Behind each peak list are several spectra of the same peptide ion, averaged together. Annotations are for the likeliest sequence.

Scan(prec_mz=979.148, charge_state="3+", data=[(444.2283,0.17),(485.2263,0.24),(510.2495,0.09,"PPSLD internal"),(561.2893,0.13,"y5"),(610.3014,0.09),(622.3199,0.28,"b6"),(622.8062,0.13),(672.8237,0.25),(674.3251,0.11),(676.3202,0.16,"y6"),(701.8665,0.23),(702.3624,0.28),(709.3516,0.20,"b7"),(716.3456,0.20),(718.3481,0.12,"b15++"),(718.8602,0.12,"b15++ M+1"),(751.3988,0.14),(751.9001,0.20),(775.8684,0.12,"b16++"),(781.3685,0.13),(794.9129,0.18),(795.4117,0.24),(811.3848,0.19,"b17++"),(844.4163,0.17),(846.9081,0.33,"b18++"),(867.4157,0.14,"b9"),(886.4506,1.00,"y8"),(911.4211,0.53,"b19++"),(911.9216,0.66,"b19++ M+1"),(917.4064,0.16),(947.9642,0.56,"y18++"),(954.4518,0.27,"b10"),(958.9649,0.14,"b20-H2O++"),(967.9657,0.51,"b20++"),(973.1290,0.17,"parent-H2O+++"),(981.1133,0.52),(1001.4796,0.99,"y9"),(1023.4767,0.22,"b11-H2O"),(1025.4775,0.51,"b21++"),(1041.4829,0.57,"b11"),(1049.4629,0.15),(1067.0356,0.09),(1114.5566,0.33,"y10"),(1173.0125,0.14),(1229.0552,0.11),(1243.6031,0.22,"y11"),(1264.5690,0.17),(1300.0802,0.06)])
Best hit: ANSHLVSSASSPPSLDAAELDPLDSDLAR
Estimated confidence: 99%
Mods: none
Formula: C123H199N35O48
Calculated monoisotopic mass: 2934.4207 Da
Backbone bonds with an ion: 14 of 28
Order not shown by the fragments: A1-V6, S8-A9, P12-L15, P22-L23, S25-R29

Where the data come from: Source species: Zea mays. Fragmentation | CID.